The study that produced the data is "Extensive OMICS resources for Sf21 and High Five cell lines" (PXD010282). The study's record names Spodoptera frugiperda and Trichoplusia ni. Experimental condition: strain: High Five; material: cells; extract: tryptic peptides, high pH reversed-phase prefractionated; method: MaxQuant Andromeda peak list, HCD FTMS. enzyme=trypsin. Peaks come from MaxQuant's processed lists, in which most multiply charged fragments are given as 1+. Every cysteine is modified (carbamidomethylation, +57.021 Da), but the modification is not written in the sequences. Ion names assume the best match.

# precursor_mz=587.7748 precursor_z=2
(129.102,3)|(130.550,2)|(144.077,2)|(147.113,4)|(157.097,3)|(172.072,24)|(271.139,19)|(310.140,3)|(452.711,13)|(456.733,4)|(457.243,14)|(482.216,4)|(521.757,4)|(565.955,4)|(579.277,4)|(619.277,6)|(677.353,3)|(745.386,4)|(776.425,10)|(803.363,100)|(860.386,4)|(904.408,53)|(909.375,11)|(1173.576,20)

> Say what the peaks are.
803.363: y6
904.408: y7
172.072: b2
271.139: b3
452.711: y7++
619.277: y4
482.216: y3
129.102: internal GV-CO
157.097: internal GV
144.077: a2

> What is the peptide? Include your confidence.
NGVTPSHFCR
Reliability: confident, 99%

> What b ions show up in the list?
b2 and b3.

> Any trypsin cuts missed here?
No site was missed.